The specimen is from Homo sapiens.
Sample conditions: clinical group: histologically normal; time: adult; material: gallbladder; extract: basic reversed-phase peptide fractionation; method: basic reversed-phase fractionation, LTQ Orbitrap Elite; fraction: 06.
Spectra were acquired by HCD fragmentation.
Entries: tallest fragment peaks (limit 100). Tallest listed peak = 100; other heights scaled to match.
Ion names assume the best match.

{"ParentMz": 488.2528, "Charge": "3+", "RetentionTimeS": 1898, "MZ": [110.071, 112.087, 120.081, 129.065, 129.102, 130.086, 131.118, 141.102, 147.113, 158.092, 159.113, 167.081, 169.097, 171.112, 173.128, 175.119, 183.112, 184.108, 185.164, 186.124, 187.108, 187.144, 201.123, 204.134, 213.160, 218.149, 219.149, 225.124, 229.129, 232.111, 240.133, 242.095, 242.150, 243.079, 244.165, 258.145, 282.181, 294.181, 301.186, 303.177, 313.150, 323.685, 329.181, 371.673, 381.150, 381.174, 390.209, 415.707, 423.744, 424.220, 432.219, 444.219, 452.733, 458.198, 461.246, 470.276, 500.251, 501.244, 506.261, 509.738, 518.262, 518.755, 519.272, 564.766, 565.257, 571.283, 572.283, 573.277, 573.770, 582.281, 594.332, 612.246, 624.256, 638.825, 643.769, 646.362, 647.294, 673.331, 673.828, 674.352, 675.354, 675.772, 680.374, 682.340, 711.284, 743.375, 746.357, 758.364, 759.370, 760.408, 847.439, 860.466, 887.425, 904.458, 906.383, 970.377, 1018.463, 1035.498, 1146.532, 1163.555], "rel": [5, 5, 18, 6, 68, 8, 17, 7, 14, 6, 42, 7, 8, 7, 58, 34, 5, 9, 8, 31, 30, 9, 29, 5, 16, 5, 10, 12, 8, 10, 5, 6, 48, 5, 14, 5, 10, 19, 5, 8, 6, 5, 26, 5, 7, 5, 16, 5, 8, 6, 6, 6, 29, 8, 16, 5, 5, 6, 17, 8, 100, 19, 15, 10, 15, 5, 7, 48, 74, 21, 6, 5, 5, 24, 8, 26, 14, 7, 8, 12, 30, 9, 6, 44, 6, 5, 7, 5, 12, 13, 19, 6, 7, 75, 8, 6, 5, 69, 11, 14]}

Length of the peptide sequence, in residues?
Its length is 14 residues.

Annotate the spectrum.
y(1) (175.119), y(2) (303.177), y(3) (390.209), y(4) (461.246), y(5) (518.262), y(6) (646.362), y(6)(2+) (323.685), y(7) (760.408), y(8) (847.439), y(8)(2+) (424.220), y(9) (904.458), y(9)(2+) (452.733), y(10) (1035.498), y(11) (1163.555), y(11)(2+) (582.281), y(12)(2+) (638.825), y(13)(2+) (682.340), b(2) (187.108), y(1)-NH3 (158.092), y(4)-NH3 (444.219), y(5)-NH3 (501.244), y(7)-NH3 (743.375), y(8)-NH3(2+) (415.707), y(9)-NH3 (887.425), y(10)-NH3 (1018.463), y(10)-NH3(2+) (509.738), y(11)-NH3 (1146.532), y(11)-H2O(2+) (573.277), y(11)-NH3(2+) (573.770), y(13)-H2O(2+) (673.331), y(13)-NH3(2+) (673.828), b(2)-H2O (169.097), b(3)-H2O (282.181), a(2) (159.113), internal GA (129.065), internal SL-CO (173.128), internal SL-H2O (183.112), internal KG (186.124), internal SL (201.123), internal LQ (242.150), internal SLQ (329.181), imm R-NH3 (112.087)

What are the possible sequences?
VSLQMGSNKGASQR
Confidence: 0.99

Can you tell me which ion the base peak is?
The peak at m/z 518.262 is y(5): the last 5 residues (GASQR), charge 1+.

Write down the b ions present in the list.
b2.

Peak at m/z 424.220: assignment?
m/z 424.220 is y(8)(2+): the last 8 residues (SNKGASQR), charge 2+.